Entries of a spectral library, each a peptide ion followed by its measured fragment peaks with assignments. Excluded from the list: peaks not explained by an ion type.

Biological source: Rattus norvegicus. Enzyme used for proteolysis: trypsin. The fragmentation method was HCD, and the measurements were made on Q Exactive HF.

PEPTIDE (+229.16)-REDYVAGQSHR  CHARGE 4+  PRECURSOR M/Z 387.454
101.071;14 [imm Q] 102.056;10 [imm E] 110.072;16 [imm H] 112.087;18 [imm R-17] 136.076;14 [imm Y] 158.092;13 [y1-17] 175.119;100 [y1] 193.639;14 [b1^2] 230.170;14 [whole tag] 255.623;7 [y4-17^2]
312.180;9 [y2] 315.675;61 [b3^2] 369.190;6 [y7-17^2] 397.207;31 [b4^2] 399.211;32 [y3] 446.743;30 [b5^2] 482.262;18 [b6^2] 497.305;13 [b2-18] 510.238;9 [y4-17] 510.768;20 [b7^2]
567.263;15 [y5-17] 584.293;8 [y5] 775.397;8 [b4-18] 793.401;6 [b4]
Match probability: 99%

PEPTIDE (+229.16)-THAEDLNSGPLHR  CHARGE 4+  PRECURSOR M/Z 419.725
102.055;9 [imm E] 110.072;45 [imm H] 112.087;14 [imm R-17] 158.093;9 [y1-17] 175.119;62 [y1] 230.171;35 [whole tag] 234.644;14 [b2^2] 261.661;22 [y4^2] 270.160;8 [b3^2] 290.172;6 [y5^2]
295.151;6 [y2-17] 312.179;37 [y2] 331.218;8 [b1] 334.682;12 [b4^2] 392.196;100 [b5^2] 425.263;29 [y3] 448.738;15 [b6^2] 468.276;20 [b2] 505.759;19 [b7^2] 522.316;52 [y4]
539.316;8 [b3] 579.337;14 [y5] 666.363;9 [y6] 783.382;17 [b5]
Match probability: 99%

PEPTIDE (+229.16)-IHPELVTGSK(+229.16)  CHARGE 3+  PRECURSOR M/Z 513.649
102.055;7 [imm E] 110.072;100 [imm H] 230.171;35 [whole tag] 340.185;6 [int PEL] 343.255;13 [b1] 353.708;37 [b4^2] 376.276;34 [y1] 410.250;20 [b5^2] 463.309;8 [y2] 480.316;27 [b2]
520.331;18 [y3] 621.378;32 [y4] 720.442;9 [y5]
Match probability: 99%

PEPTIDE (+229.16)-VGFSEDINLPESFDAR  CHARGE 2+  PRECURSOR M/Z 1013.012
120.081;4 [imm F] 175.119;18 [y1] 227.103;3 [int PE] 229.129;4 [y2-17] 230.171;48 [whole tag] 246.156;100 [y2] 301.244;19 [a1] 329.239;33 [b1] 386.261;11 [b2] 505.337;6 [a3]
533.330;11 [b3] 576.231;5 [int PESFD] 595.284;15 [y5] 620.363;7 [b4] 749.404;8 [b5] 804.353;4 [y7-17] 821.380;24 [y7] 864.431;43 [b6] 934.470;7 [y8] 977.513;11 [b7]
1048.510;8 [y9] 1091.558;19 [b8] 1161.593;24 [y10] 1176.656;5 [a9] 1204.644;27 [b9] 1276.621;5 [y11] 1405.665;4 [y12] 1492.695;7 [y13] 1696.798;15 [y15] 1779.882;12 [b14]
Match probability: 99%